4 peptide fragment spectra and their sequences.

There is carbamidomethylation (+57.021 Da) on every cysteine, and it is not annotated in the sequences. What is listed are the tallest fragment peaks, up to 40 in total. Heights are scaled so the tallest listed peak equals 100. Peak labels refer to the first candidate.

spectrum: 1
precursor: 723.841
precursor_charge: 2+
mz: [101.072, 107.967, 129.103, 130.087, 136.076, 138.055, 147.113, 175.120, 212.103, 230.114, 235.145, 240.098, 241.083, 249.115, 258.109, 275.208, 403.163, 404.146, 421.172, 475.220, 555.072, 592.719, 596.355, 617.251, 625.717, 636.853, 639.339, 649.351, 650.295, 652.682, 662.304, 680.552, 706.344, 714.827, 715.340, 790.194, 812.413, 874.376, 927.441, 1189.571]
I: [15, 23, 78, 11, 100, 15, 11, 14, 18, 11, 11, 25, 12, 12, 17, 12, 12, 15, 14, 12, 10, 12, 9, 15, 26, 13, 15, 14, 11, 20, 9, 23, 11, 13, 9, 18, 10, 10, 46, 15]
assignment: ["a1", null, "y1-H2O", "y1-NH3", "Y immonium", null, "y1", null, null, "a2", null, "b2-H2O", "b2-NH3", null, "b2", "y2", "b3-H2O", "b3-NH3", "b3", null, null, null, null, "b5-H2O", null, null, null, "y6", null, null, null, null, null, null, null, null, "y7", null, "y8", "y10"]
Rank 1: QEYVDYSESAKK (prob. 0.99)
PTMs: none
Residues whose order the peaks leave open: Q1-E2, S7-A10

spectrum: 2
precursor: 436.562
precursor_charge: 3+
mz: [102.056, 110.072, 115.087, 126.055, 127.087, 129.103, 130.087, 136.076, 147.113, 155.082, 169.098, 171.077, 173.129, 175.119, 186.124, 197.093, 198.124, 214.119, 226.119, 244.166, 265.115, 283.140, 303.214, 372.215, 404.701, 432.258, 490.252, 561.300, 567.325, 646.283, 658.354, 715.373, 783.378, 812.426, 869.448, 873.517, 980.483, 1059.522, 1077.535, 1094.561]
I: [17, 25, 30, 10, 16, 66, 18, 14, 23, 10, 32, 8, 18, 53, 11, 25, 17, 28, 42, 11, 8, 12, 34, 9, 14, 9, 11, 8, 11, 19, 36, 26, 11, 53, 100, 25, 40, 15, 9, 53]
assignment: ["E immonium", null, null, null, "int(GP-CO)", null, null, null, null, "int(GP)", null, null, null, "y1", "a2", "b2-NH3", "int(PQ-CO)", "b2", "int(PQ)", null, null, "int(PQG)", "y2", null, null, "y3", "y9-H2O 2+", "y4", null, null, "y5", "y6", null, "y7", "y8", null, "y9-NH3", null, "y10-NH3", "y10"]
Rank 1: VNPQGPGPEEKR (prob. 0.99)
PTMs: none
Residues whose order the peaks leave open: V1-N2, P3-Q4

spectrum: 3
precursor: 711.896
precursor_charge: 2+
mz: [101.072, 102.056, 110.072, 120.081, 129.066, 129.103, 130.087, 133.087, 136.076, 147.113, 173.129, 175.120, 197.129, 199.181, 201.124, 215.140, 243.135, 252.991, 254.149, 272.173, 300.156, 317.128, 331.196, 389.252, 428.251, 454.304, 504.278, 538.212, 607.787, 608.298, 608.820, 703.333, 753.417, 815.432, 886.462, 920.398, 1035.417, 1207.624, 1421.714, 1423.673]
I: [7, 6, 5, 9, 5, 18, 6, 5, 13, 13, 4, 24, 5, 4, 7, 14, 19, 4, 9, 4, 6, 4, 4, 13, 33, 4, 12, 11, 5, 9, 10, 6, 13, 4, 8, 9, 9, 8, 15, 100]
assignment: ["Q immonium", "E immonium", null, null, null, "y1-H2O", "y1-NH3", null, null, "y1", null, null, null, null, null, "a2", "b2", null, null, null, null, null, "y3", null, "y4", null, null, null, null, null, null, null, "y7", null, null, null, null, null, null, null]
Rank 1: IEVSLQPEVPPSK (prob. 0.90)
PTMs: none
Residues whose order the peaks leave open: I1-E2, V3-Q6, P7-V9, P11-S12

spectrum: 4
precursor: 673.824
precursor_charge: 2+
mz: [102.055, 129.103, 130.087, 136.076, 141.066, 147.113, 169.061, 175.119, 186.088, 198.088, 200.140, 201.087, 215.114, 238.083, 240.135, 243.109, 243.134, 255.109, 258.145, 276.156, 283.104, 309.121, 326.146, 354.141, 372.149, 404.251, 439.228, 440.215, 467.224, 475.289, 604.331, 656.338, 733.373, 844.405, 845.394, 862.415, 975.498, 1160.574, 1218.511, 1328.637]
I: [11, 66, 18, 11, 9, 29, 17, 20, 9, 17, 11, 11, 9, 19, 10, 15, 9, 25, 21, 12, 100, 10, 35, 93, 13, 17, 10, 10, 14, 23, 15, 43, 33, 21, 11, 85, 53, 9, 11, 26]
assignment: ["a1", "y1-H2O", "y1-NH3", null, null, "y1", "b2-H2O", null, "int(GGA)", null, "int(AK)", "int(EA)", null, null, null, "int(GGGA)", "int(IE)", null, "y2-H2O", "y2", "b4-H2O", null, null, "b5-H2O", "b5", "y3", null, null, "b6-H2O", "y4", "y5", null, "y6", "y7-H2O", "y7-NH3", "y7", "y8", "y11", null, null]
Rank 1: EGGGAIEEEAKEK (prob. 0.99)
PTMs: none
Residues whose order the peaks leave open: E1-G2, G3-A5

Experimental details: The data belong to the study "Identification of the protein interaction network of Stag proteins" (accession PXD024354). This sample is of Homo sapiens origin. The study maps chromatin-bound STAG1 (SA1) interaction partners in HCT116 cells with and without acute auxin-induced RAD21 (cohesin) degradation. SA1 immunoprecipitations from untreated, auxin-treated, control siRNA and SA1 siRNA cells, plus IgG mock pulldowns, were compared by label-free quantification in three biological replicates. Enzyme used for proteolysis: trypsin. Acquired on Q Exactive. Fragments with a clear isotope pattern were recalculated as singly charged ions.